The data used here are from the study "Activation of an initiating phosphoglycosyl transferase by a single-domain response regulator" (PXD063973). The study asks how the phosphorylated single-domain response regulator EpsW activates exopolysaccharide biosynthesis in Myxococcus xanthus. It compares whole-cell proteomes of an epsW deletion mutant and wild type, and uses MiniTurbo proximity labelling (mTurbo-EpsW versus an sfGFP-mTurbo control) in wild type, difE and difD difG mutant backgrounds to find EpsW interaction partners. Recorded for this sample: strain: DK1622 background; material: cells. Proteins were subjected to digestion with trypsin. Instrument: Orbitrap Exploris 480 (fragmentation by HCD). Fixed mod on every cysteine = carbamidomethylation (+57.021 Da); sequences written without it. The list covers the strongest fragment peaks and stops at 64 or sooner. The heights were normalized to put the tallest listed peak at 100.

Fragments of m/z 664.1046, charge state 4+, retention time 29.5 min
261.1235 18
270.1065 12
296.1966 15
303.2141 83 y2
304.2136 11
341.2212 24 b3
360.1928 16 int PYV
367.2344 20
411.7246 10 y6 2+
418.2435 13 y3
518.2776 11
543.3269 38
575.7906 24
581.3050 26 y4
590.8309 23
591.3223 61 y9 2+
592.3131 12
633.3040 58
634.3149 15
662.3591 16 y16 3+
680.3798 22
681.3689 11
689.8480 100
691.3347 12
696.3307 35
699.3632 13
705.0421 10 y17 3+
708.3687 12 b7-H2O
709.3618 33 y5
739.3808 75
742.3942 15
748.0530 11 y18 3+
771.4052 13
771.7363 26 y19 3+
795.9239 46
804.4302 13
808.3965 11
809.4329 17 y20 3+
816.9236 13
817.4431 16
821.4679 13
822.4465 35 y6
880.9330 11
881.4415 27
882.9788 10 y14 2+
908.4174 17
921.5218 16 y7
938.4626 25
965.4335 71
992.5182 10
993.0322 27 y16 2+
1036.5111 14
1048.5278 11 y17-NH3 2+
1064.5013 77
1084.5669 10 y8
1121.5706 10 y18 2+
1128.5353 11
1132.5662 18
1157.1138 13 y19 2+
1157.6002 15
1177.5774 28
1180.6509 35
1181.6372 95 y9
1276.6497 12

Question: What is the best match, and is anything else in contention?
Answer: INLAEQGYDLNKIPYVIQYN(+0.98)KR (almost certain)

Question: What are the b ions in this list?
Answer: b3.

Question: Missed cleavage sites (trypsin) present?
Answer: Cleavage was missed after K12 and K21, for a total of 2.

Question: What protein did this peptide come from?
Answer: Mutual gliding-motility protein MglA (mglA, Q1DB04), residues 122 to 143.

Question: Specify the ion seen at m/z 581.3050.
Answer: The identity of the m/z 581.3050 peak is y4: the last 4 residues (YNKR), charge 1+.